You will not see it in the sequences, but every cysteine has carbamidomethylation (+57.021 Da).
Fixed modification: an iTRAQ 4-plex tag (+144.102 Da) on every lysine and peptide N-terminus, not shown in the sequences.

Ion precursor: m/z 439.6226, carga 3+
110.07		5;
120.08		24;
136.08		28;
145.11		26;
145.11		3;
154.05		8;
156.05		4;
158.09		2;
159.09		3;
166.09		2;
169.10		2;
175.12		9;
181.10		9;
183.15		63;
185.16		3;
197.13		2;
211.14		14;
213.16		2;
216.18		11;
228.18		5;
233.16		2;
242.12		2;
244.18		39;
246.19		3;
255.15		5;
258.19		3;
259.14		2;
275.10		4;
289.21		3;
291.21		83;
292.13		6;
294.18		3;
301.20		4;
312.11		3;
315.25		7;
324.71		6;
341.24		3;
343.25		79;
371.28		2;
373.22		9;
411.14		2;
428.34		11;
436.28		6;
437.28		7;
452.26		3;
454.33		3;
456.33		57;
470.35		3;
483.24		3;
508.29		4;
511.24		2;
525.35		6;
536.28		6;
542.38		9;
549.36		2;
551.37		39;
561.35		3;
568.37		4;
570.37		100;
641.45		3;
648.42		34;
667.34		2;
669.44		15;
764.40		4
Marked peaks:
120.08,imm(F)
145.11,whole tag
183.15,internal-PI-CO
185.16,internal-VI-CO
197.13,internal-VP
211.14,internal-PI
213.16,internal-VI
216.18,a1
244.18,b1
291.21,y1
315.25,a2
324.71,y4 2+
343.25,b2
428.34,a3
456.33,b3
542.38,a4
551.37,y3
570.37,b4
641.45,a5
648.42,y4
669.44,b5
Top candidate: VVINVPIFK
Estimated confidence: 99%
Modifications: only the fixed ones | Formula: C59[13C]6H109N13[15N]2O13 | Calculated monoisotopic mass: 1315.8471 Da | Mass error: -0.9 ppm | Share of listed intensity explained: 76% | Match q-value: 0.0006 | Species: Mus musculus | Neutral mass: 1315.846 Da | Stretches of unproven order: I7-F8

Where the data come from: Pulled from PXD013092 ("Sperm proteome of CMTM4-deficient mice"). Taxonomy: Mus musculus. Sample details: material: sperm; itraq mix: Cmtm4 knockout and wild type. Cleaved with trypsin. Run on Q Exactive.